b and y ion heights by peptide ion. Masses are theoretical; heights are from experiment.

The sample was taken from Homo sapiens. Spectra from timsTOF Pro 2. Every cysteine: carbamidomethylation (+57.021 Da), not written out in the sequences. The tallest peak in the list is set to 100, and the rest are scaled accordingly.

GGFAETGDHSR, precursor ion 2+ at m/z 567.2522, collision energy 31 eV
262.119 / 56.98% <b(3)>
333.156 / 68.60% <b(4)>
399.210 / 82.57% <y(3)>
462.198 / 13.95% <b(5)>
514.237 / 11.63% <y(4)>
571.258 / 61.62% <y(5)>
672.306 / 69.78% <y(6)>
801.349 / 100.00% <y(7)>
872.353 / 58.15% <b(9)>
872.386 / 44.19% <y(8)>
1019.454 / 23.25% <y(9)>

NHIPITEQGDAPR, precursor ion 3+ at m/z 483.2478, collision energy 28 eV
252.109 / 41.46% <b(2)>
272.172 / 29.54% <y(2)>
343.209 / 100.00% <y(3)>
365.193 / 97.95% <b(3)>
458.236 / 24.87% <y(4)>
462.246 / 7.25% <b(4)>
467.243 / 11.91% <b(8)^2>
515.257 / 35.74% <y(5)>
575.330 / 39.38% <b(5)>
643.316 / 38.87% <y(6)>
676.378 / 10.88% <b(6)>
772.358 / 20.73% <y(7)>
805.420 / 29.00% <b(7)>
873.406 / 5.18% <y(8)>

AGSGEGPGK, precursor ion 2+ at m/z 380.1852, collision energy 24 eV
301.187 / 34.72% <y(3)>
358.208 / 13.53% <y(4)>
487.251 / 7.06% <y(5)>
544.273 / 46.46% <y(6)>
631.305 / 37.65% <y(7)>
688.326 / 100.00% <y(8)>

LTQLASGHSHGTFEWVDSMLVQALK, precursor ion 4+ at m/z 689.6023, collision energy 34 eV
260.197 / 31.54% <y(2)>
279.684 / 44.29% <y(5)^2>
331.234 / 6.71% <y(3)>
336.226 / 31.54% <y(6)^2>
343.198 / 22.81% <b(3)>
401.746 / 26.86% <y(7)^2>
445.262 / 36.91% <y(8)^2>
456.282 / 32.89% <b(4)>
459.293 / 43.63% <y(4)>
527.319 / 27.51% <b(5)>
545.275 / 30.88% <b(11)^2>
558.361 / 34.89% <y(5)>
595.799 / 36.91% <b(12)^2>
614.351 / 6.71% <b(6)>
669.333 / 43.63% <b(13)^2>
671.445 / 100.00% <y(6)>
733.855 / 26.17% <b(14)^2>
802.486 / 32.89% <y(7)>
808.431 / 16.11% <b(8)>
826.894 / 33.54% <b(15)^2>
876.429 / 20.13% <b(16)^2>
889.518 / 16.77% <y(8)>
933.942 / 8.72% <b(17)^2>
977.458 / 32.89% <b(18)^2>
1004.544 / 24.83% <y(9)>
1032.522 / 18.12% <b(10)>
1042.978 / 6.71% <b(19)^2>
1289.692 / 22.14% <y(11)>

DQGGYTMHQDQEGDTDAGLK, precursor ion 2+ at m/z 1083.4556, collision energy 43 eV
260.197 / 89.31% <y(2)>
317.218 / 25.00% <y(3)>
388.255 / 75.00% <y(4)>
503.282 / 78.56% <y(5)>
604.330 / 42.85% <y(6)>
622.247 / 100.00% <b(6)>
719.357 / 51.81% <y(7)>
776.378 / 37.50% <y(8)>
890.346 / 48.22% <b(8)>
1033.480 / 82.13% <y(10)>

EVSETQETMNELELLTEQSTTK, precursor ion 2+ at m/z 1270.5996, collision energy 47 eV
248.160 / 69.09% <y(2)>
436.240 / 25.46% <y(4)>
445.193 / 45.46% <b(4)>
564.299 / 69.09% <y(5)>
674.299 / 39.99% <b(6)>
693.341 / 38.18% <y(6)>
794.389 / 100.00% <y(7)>
803.342 / 49.10% <b(7)>
904.389 / 43.63% <b(8)>
907.473 / 18.18% <y(8)>
1035.430 / 23.63% <b(9)>
1278.515 / 20.00% <b(11)>

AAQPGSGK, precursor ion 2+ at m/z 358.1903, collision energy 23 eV
204.134 / 21.46% <y(2)>
271.140 / 9.59% <b(3)>
291.166 / 39.72% <y(3)>
348.188 / 62.11% <y(4)>
445.241 / 100.00% <y(5)>
569.268 / 26.93% <b(7)>
573.299 / 10.05% <y(6)>
644.336 / 29.22% <y(7)>

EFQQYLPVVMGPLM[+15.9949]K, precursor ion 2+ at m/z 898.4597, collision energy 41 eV
277.118 / 27.37% <b(2)>
294.148 / 56.59% <y(2)>
405.177 / 100.00% <b(3)>
407.232 / 46.22% <y(3)>
504.285 / 36.79% <y(4)>
533.235 / 40.58% <b(4)>
561.307 / 47.17% <y(5)>
692.347 / 25.46% <y(6)>
696.299 / 54.74% <b(5)>
791.415 / 23.58% <y(7)>
809.383 / 69.82% <b(6)>
890.484 / 38.67% <y(8)>
987.537 / 50.00% <y(9)>
1100.621 / 9.44% <y(10)>
1263.684 / 22.64% <y(11)>

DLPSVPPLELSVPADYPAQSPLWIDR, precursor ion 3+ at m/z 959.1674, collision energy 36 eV
290.146 / 37.30% <y(2)>
326.171 / 17.16% <b(3)>
413.203 / 42.53% <b(4)>
512.271 / 28.37% <b(5)>
589.309 / 17.91% <y(4)>
591.817 / 29.86% <y(10)^2>
609.324 / 19.40% <b(6)>
673.349 / 33.59% <y(11)^2>
799.446 / 20.15% <y(6)>
814.907 / 100.00% <y(14)^2>
819.461 / 7.46% <b(8)>
886.478 / 20.15% <y(7)>
907.957 / 38.06% <y(16)^2>
948.504 / 54.49% <b(9)>
964.499 / 26.12% <y(17)^2>
1182.615 / 41.80% <y(21)^2>
1182.627 / 24.62% <y(10)>
1247.688 / 35.82% <b(12)>

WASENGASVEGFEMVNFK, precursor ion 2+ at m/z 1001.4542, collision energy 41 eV
258.124 / 42.85% <b(2)>
294.181 / 100.00% <y(2)>
345.156 / 66.65% <b(3)>
408.224 / 98.39% <y(3)>
474.198 / 73.00% <b(4)>
507.293 / 65.09% <y(4)>
588.241 / 42.85% <b(5)>
638.333 / 69.82% <y(5)>
645.263 / 15.87% <b(6)>
716.300 / 76.17% <b(7)>
767.376 / 22.22% <y(6)>
803.332 / 15.87% <b(8)>
902.400 / 34.91% <b(9)>
914.444 / 85.69% <y(7)>
971.466 / 39.67% <y(8)>
1100.508 / 44.43% <y(9)>
1199.577 / 53.96% <y(10)>
1286.609 / 100.00% <y(11)>
1364.575 / 22.22% <b(13)>
1414.667 / 15.87% <y(13)>

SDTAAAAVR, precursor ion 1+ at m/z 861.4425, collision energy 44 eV
416.262 / 50.00% <y(4)>
517.225 / 80.42% <b(6)>
558.336 / 60.89% <y(6)>
588.262 / 100.00% <b(7)>
659.383 / 21.74% <y(7)>

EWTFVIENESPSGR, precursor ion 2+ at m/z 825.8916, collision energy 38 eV
316.129 / 90.53% <b(2)>
319.172 / 51.71% <y(3)>
416.225 / 75.00% <y(4)>
417.177 / 37.94% <b(3)>
503.257 / 47.41% <y(5)>
564.245 / 25.00% <b(4)>
632.300 / 49.15% <y(6)>
663.314 / 37.94% <b(5)>
746.343 / 100.00% <y(7)>
776.398 / 35.35% <b(6)>
875.385 / 40.53% <y(8)>
905.440 / 31.03% <b(7)>
988.469 / 55.18% <y(9)>
1087.538 / 8.62% <y(10)>
1148.526 / 9.48% <b(9)>
1234.606 / 48.27% <y(11)>
1335.654 / 21.56% <y(12)>

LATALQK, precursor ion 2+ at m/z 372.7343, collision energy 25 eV
275.171 / 78.71% <y(2)>
286.176 / 56.49% <b(3)>
357.213 / 75.00% <b(4)>
388.255 / 40.75% <y(3)>
459.293 / 50.00% <y(4)>
560.340 / 92.58% <y(5)>
631.377 / 100.00% <y(6)>